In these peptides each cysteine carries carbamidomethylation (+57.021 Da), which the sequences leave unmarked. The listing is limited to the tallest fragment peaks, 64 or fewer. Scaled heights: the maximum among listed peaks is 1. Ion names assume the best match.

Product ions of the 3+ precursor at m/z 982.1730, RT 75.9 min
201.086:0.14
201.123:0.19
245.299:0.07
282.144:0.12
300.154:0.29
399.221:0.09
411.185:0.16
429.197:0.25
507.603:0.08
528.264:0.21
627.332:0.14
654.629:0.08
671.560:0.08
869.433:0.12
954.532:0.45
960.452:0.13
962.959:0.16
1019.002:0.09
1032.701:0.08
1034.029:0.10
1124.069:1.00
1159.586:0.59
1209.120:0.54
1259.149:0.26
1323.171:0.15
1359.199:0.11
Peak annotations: 1019.002 = y18(2+), 1124.069 = y20(2+), 1159.586 = y21(2+), 1209.120 = y22(2+), 1323.171 = y24(2+), 300.154 = b3, 429.197 = b4, 528.264 = b5, 627.332 = b6, 282.144 = b3-18, 411.185 = b4-18, 201.123 = a2, 201.086 = internal AE, 399.221 = internal VAEV
Putative peptide: EVAEVVAPILGWSVEDVDREVATYAAR, 0.60; else none of these, 0.40
Neutral mass: 2943.497 Da

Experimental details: Biological source: Mycolicibacterium smegmatis. Sample details: material: cells; genotype: ApeB-FLAG; treatment: anhydrotetracycline induction; dose: 10 ng/mL anhydrotetracycline; time: stationary phase (24 h); medium: Middlebrook 7H9 with 0.2% glycerol and 0.05% Tween 80; extract: anti-FLAG immunoprecipitation eluate. Peptides were produced with trypsin as the protease. Instrument and fragmentation method: Orbitrap Fusion Lumos, HCD.